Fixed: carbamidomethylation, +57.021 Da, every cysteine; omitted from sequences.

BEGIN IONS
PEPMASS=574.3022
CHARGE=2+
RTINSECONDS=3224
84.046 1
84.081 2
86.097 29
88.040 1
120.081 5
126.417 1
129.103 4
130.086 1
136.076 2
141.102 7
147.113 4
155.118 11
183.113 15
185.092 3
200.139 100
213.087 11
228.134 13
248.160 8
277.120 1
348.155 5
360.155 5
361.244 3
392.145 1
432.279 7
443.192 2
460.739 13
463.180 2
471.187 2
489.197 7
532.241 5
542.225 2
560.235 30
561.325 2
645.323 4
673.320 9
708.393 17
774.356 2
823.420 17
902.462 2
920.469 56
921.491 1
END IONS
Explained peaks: 200.139 = a2, 920.469 = y8, 560.235 = internal PDFEA, 86.097 = L/I immonium, 823.420 = y7, 708.393 = y6, 228.134 = b2, 460.739 = y8(2+), 213.087 = internal PD, 673.320 = internal PDFEAI, 248.160 = y2, 489.197 = internal PDFE, 432.279 = y4, 120.081 = F immonium, 348.155 = internal FEA, 360.155 = internal PDF, 147.113 = y1, 129.103 = y1-18, 185.092 = internal PD-28, 361.244 = y3, 84.081 = K-17 immonium, 902.462 = y8-18, 561.325 = y5, 463.180 = internal DFEA, 130.086 = y1-17, 88.040 = D immonium, 392.145 = internal DFE, 84.046 = E-18 immonium, 277.120 = internal FE
First choice: NIPDFEAITK
P(correct): 99%
Elemental formula: C52H82N12O17; Precursor error: -2.0 ppm; Bonds covered: 8 of 9; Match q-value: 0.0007; Protein: O-acetylhomoserine aminocarboxypropyltransferase (SMACR_02379, A0A8S8ZSU4); Residues: 160-169; Species: Sordaria macrospora; Neutral mass: 1146.590 Da

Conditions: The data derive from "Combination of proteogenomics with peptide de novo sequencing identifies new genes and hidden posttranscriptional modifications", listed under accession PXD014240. Material from Sordaria macrospora was analysed. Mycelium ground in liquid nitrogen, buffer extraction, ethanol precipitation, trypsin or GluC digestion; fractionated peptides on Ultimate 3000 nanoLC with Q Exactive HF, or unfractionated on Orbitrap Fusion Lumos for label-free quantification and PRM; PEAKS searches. Sample conditions: strain: R19027 (wild type); genotype: wild type; genome: PRJNA391581; material: mycelium; time: 7 days; medium: BMM liquid medium; method: trypsin digestion, pH 8. The protease here was trypsin.